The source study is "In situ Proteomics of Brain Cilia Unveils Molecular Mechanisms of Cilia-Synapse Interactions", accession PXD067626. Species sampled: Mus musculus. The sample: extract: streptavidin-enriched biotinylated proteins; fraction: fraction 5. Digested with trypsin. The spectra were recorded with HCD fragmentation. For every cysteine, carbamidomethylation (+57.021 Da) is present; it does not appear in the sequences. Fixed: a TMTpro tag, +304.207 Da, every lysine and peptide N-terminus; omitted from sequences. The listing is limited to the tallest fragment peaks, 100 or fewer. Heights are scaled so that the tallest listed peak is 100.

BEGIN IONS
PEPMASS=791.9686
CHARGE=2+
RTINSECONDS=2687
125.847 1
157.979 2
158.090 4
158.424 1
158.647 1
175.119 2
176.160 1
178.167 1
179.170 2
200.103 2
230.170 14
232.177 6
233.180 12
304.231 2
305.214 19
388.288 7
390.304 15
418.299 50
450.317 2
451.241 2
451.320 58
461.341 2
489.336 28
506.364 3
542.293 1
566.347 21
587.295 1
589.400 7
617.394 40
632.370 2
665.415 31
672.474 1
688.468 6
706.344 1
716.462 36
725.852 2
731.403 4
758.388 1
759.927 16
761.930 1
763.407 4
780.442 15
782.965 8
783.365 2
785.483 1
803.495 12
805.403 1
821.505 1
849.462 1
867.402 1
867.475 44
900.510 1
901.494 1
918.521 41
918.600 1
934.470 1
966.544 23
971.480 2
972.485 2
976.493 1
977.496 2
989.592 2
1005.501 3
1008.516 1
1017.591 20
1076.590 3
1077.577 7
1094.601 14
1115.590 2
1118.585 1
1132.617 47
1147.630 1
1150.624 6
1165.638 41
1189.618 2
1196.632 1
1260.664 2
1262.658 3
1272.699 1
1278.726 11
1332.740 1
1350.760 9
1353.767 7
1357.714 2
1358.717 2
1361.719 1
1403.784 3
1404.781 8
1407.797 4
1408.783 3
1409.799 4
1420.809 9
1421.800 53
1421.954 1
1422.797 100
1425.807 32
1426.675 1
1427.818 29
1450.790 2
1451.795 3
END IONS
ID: LAQVSDVDK
Confidence: 0.99
Next best: none in contention
Mods: only the fixed ones | Formula: C57[13C]14H121N13[15N]4O22 | Theoretical neutral mass: 1581.9223 Da | Precursor error: +0.2 ppm | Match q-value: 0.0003 | Source protein: Cytosolic 10-formyltetrahydrofolate dehydrogenase (Aldh1l1, Q8R0Y6) | Residues: 455-463 | Organism: Mus musculus | Neutral mass: 1581.923 Da | Termini: one end was not made by the enzyme | Residues whose order the peaks leave open: none
Labelled peaks: 200.10 [internal AQ], 305.21 [whole tag], 390.30 [a1], 418.30 [b1], 451.32 [y1], 461.34 [a2], 489.34 [b2], 566.35 [y2], 589.40 [a3], 617.39 [b3], 665.42 [y3], 688.47 [a4], 716.46 [b4], 780.44 [y4], 782.97 [parent-H2O++], 785.48 [b5-H2O], 803.50 [b5], 849.46 [y5-H2O], 867.48 [y5], 900.51 [b6-H2O], 901.49 [b6-NH3], 918.52 [b6], 966.54 [y6], 989.59 [a7], 1017.59 [b7], 1076.59 [y7-H2O], 1077.58 [y7-NH3], 1094.60 [y7], 1115.59 [b8-NH3], 1132.62 [b8], 1147.63 [y8-H2O], 1165.64 [y8]